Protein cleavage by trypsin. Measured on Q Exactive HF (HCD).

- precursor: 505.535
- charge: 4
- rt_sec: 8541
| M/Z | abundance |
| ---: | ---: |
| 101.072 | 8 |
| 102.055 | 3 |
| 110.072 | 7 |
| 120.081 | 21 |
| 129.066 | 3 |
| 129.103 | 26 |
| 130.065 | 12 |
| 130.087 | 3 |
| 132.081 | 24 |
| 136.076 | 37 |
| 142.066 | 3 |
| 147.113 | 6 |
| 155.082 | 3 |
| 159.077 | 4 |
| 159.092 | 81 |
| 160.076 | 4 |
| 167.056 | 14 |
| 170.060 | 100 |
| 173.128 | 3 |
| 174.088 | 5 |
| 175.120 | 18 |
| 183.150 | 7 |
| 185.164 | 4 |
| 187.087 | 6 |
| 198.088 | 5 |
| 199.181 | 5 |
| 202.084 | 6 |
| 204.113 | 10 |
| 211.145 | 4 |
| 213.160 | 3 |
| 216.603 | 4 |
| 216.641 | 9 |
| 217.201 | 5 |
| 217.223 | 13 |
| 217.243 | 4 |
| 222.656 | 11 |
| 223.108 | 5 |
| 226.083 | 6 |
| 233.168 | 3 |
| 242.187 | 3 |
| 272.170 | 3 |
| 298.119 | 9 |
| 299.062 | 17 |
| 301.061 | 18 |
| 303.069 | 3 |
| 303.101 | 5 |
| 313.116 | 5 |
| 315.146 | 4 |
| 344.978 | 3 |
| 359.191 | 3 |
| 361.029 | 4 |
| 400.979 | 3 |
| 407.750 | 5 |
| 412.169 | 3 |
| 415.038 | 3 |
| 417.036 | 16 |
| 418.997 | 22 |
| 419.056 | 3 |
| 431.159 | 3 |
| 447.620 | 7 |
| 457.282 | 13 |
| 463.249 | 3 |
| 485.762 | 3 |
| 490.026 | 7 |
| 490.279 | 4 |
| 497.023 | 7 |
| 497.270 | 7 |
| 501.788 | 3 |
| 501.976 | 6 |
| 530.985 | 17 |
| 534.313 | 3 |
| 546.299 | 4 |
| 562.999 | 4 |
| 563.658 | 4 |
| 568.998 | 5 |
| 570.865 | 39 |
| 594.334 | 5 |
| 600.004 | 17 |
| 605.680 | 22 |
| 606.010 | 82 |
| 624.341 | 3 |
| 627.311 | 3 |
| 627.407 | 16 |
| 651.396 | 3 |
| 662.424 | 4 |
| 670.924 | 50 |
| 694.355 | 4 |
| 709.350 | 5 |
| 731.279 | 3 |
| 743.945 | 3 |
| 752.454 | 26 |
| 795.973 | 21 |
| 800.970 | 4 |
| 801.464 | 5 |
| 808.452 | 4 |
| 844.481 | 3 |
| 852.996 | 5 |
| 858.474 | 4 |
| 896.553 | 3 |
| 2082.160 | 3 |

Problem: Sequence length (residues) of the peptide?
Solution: Peptide length = 16 residues.

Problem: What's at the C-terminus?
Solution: R, arginine.

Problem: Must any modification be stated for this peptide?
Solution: No reportable modification.

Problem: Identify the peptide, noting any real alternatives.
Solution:
1. WQNSYSIKVVLQELRR - 99%

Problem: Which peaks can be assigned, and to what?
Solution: 101.072 immonium Q; 102.055 immonium E; 136.076 immonium Y; 159.092 immonium W; 175.120 y(1); 222.656 y(3)(2+); 272.170 y(6)(3+); 298.119 b(2)-17; 315.146 b(2); 407.750 y(6)(2+); 412.169 b(3)-17; 447.620 y(11)(3+); 457.282 y(7)(2+); 501.976 y(12)(3+); 530.985 y(13)(3+); 568.998 y(14)(3+); 570.865 y(9)(2+); 627.407 y(10)(2+); 670.924 y(11)(2+); 743.945 y(12)-17(2+); 752.454 y(12)(2+); 795.973 y(13)(2+); 844.481 y(14)-17(2+); 852.996 y(14)(2+)

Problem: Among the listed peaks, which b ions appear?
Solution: b2.

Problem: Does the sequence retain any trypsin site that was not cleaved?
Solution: Missed after K8 and R15; count 2.

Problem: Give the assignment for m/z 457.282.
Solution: mz=457.282; ion=y(7)(2+); description=the last 7 residues (VLQELRR), charge 2+

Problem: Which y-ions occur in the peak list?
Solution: y1, y3, y6, y7, y9, y10, y11, y12, y13 and y14.